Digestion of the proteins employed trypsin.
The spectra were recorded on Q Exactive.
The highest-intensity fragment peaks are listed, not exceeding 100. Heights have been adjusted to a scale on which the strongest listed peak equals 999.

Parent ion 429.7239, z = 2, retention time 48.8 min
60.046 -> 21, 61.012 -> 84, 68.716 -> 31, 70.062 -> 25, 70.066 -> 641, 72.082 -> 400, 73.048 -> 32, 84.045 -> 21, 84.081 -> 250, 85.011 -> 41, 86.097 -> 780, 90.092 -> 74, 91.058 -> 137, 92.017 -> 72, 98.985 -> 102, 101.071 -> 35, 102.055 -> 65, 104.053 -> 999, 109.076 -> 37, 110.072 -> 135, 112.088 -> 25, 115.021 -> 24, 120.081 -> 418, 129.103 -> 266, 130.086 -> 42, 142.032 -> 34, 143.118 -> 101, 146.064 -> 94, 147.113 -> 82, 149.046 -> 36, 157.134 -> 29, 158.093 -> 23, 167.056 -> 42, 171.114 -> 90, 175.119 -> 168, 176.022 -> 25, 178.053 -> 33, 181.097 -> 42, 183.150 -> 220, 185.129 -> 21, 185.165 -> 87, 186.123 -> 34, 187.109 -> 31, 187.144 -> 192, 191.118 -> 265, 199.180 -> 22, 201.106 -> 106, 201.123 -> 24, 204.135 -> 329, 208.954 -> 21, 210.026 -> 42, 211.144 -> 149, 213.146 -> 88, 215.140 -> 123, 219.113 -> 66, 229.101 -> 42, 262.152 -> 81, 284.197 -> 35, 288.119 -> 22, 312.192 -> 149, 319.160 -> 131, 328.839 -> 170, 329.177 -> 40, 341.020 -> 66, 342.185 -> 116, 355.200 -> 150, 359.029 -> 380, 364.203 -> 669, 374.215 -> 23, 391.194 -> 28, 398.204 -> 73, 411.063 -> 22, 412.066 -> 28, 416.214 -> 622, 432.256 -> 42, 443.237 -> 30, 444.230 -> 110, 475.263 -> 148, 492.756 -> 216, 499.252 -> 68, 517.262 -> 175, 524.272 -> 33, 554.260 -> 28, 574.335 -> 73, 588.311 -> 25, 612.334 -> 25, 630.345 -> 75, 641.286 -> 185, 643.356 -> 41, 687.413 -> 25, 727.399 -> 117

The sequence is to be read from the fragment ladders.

Precursor record: m/z 429.7239 | charge 2+ | neutral mass 857.433 Da.

y ions read from the C-terminal end; the starting point is water plus a proton (19.018):
y1 147.113: +128.095 = K
y2 204.135: +57.022 = G
y3 319.160: +115.025 = tentatively D
y4 416.214: +97.054 = P
y5 517.262: +101.048 = T
y6 630.345: +113.083 = L/I
y7 727.399: +97.054 = P
Remaining mass between the last y ion and MH+: 131.04 = M

b series, reading in from the N-terminus, initial value a proton (1.007):
b2 229.101: +228.094 = possibly D + L/I, or E + V, or M + P, or N + N
b3 342.185: +113.084 = L/I
b4 443.237: +101.052 = T

So far the sequence reads MPLTP<gap 115.025>GK, with masses in place of the unread parts. Mass does not tell L from I, so L stands for either.

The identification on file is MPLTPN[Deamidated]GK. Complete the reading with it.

115.025: N[Deamidated], 115.027 by calculation
The peptide's calculated mass is 857.432 Da.

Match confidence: near certain, 99%
Fragment annotation: 70.066 -> immonium P; 84.081 -> immonium K-NH3; 86.097 -> immonium L/I; 104.053 -> immonium M; 129.103 -> y1-H2O; 130.086 -> y1-NH3; 147.113 -> y1; 183.150 -> int. PL-CO; 186.123 -> y2-H2O; 187.109 -> y2-NH3; 187.144 -> int. LT-CO; 201.106 -> a2; 204.135 -> y2; 211.144 -> int. PL; 215.140 -> int. LT; 229.101 -> b2; 312.192 -> int. PLT; 319.160 -> y3; 342.185 -> b3; 355.200 -> y7-H2O++; 364.203 -> y7++; 398.204 -> y4-H2O; 416.214 -> y4; 443.237 -> b4; 499.252 -> y5-H2O; 517.262 -> y5; 524.272 -> int. PLTPN[Deamidated]; 612.334 -> y6-H2O; 630.345 -> y6; 727.399 -> y7